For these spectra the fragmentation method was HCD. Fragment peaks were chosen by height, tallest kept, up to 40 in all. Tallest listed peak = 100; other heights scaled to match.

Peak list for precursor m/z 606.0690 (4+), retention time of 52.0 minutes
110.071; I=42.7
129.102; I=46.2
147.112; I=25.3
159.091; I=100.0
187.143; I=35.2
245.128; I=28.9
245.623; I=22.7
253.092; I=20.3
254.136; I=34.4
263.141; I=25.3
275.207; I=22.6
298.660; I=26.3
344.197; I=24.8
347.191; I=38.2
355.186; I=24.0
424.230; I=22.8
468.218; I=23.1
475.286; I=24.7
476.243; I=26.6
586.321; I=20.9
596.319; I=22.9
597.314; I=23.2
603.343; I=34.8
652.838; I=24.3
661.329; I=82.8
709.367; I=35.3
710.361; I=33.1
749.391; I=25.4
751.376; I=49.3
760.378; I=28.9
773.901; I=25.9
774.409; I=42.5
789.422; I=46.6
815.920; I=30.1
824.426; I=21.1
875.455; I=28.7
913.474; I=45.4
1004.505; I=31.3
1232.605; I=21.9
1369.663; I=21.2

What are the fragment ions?
110.07,immonium H
129.10,y1-H2O
147.11,y1
159.09,immonium W
245.13,int. PF
253.09,int. HD
254.14,b5-H2O++
263.14,b5++
298.66,b6++
344.20,int. PFV
347.19,y3
424.23,b4
586.32,b11-H2O++
596.32,b6
652.84,b12++
661.33,y5
709.37,int. PFVIHD
773.90,b14++
774.41,y6
815.92,b15-NH3++
824.43,b15++
875.46,y7
913.47,y15++
1004.51,y8
1232.61,y10
1369.66,y11

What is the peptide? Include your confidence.
KASHTAPFVIHDIETLWQAEK, 0.99

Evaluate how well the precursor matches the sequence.
The deviation from the calculated m/z of 606.0695 is -0.8 ppm.

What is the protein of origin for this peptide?
Peroxisome proliferator-activated receptor delta (PPARD, Q03181), residues 204 to 224.